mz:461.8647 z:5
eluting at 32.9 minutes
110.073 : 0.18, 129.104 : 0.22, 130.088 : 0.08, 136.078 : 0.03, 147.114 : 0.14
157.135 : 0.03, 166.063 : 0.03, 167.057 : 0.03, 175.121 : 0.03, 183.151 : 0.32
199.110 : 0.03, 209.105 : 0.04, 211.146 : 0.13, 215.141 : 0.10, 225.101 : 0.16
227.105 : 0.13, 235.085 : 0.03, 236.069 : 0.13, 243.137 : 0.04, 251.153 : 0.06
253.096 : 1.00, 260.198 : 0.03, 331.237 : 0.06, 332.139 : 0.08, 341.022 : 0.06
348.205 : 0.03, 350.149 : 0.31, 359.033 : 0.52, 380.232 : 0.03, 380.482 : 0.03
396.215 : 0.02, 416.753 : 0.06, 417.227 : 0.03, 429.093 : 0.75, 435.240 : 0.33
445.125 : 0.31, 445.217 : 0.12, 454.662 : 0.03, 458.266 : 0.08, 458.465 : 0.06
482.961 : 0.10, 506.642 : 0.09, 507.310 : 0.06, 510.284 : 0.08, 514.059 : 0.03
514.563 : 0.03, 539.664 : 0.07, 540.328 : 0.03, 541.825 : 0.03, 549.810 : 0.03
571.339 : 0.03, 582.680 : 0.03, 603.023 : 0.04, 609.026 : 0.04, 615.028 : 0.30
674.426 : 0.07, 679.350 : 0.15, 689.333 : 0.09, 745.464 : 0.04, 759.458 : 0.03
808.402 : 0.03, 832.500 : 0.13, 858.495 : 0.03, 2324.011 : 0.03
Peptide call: DHPLPEVAHVKHLSASQKALK, probability 0.99
Molecular formula: C103H169N31O29
Mass error: +7.3 ppm
Explained intensity: 57%
Bonds covered: 14 of 20
Stretches of unproven order: D1-H2, H9-K11, H12-L13, S16-K18
Fragment assignments: {"y1": 147.114, "y2": 260.198, "y3": 331.237, "y6": 674.426, "y7": 745.464, "y8": 832.500, "y8++": 416.753, "y10++": 541.825, "y13+++": 482.961, "y14++": 759.458, "y14+++": 506.642, "y15+++": 539.664, "y16+++": 582.680, "y17+++": 615.028, "b2": 253.096, "b3": 350.149, "b6": 689.333, "y1-H2O": 129.104, "y1-NH3": 130.088, "b2-H2O": 235.085, "b3-H2O": 332.139, "a2": 225.101, "p-H2O^5": 458.266, "p-NH3^5": 458.465, "PL-CO internal": 183.151, "PE-CO internal": 199.110, "AH internal": 209.105, "PL internal": 211.146, "PE internal": 227.105, "HL internal": 251.153, "HPL internal": 348.205, "imm(H)": 110.073}

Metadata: Source species: Homo sapiens. Proteins were subjected to digestion with trypsin. How were the ions fragmented? By HCD.